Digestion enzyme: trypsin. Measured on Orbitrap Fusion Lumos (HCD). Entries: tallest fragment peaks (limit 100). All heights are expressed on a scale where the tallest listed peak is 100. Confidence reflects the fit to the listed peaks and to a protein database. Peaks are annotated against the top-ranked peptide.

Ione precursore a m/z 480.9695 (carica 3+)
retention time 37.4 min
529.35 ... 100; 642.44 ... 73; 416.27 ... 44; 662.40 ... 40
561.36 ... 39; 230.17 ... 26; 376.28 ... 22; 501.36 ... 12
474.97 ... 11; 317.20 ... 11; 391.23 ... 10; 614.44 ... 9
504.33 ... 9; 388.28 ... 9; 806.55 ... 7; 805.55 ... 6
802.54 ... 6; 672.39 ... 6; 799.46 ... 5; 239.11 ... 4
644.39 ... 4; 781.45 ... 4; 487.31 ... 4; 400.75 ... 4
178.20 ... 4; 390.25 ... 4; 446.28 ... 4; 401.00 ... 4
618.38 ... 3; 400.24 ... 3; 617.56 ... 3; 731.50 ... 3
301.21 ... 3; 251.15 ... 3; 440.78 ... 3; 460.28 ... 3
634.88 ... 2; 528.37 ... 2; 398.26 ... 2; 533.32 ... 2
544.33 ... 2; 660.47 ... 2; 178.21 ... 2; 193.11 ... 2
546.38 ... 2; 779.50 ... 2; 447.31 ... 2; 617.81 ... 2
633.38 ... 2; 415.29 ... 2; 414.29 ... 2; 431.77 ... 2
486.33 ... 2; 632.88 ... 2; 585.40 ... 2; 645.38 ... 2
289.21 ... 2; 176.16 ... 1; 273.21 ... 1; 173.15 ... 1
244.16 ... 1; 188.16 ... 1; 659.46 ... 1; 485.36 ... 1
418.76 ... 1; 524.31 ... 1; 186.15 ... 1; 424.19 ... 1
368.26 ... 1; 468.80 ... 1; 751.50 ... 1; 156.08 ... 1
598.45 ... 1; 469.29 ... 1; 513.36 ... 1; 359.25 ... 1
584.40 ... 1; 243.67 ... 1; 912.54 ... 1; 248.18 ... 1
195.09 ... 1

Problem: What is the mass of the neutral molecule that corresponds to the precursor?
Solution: Result 1439.887 Da; calc: (m/z − 1.00728) × 3.

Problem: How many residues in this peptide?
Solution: The peptide has 9 residues.

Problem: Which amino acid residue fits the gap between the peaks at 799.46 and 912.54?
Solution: The distance between the peaks is 113.08, which fits the residue mass of leucine or isoleucine (L/I), 113.08.

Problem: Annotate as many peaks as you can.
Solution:
376.28 → y1
504.33 → y2
561.36 → y3
662.40 → y4
799.46 → y5
400.24 → y5²⁺
912.54 → y6
317.20 → b1
416.27 → b2
529.35 → b3
642.44 → b4
779.50 → b5
390.25 → b5²⁺
440.78 → b6²⁺
469.29 → b7²⁺
533.32 → b8²⁺
359.25 → y1-NH3
487.31 → y2-NH3
244.16 → y2-NH3²⁺
544.33 → y3-NH3
644.39 → y4-H2O
645.38 → y4-NH3
781.45 → y5-H2O
391.23 → y5-H2O²⁺
398.26 → b2-H2O
431.77 → b6-H2O²⁺
460.28 → b7-H2O²⁺
524.31 → b8-H2O²⁺
289.21 → a1
388.28 → a2
501.36 → a3
614.44 → a4
751.50 → a5
474.97 → prec-H2O³⁺
239.11 → int(HT)
251.15 → int(LH)
424.19 → int(HTGQ)
230.17 → intact tag

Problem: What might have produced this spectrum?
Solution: [+229.1629]-SVLLHTGQK[+229.1629]
Certainty: confident, 99%
Alternative assignments: none in contention

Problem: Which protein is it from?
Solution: Aldo-keto reductase family 1 member A1 (Akr1a1, Q9JII6), residues 5 to 13 (not unique: other genes encoding it, 1).

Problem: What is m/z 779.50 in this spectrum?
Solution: Assignment for m/z 779.50: b5, i.e. the first 5 residues (SVLLH), charge 1+.

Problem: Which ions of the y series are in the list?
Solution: y1, y2, y3, y4, y5 and y6.

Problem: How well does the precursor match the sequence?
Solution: m/z calculated: 480.9695. Resulting error: +0.1 ppm.